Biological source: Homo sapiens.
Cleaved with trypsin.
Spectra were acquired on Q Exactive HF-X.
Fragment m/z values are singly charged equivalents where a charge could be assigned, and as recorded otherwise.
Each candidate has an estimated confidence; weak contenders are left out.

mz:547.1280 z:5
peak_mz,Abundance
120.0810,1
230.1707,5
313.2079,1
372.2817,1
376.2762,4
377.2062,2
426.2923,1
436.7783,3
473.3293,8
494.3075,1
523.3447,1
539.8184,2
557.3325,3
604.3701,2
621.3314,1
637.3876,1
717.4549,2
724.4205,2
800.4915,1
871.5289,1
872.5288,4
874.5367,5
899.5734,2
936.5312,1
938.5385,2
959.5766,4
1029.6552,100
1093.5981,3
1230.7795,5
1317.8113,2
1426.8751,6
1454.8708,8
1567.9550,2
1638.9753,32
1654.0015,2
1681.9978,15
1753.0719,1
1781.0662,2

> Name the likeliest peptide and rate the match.
[+229.1629]-K[+229.1629]NK[+229.1629]GDSHLNVQVSNFK[+229.1629], probability 99%

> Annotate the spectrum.
y1 +K[+229.1629] 376.2762, y2 +F 523.3447, y3 +N 637.3876, y4 +S 724.4205, b5 1230.7795, b6 +S 1317.8113, b7 +H 1454.8708, b8 +L 1567.9550, b9 +N 1681.9978, b10 +V 1781.0662, a7 1426.8751, a9 1654.0015, a10 1753.0719, Imm-F 120.0810, tag ion 230.1707

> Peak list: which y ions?
y1, y2, y3 and y4.

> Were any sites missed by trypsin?
It contains 2, located after K1 and K3.

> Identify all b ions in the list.
b5, b6, b7, b8, b9 and b10.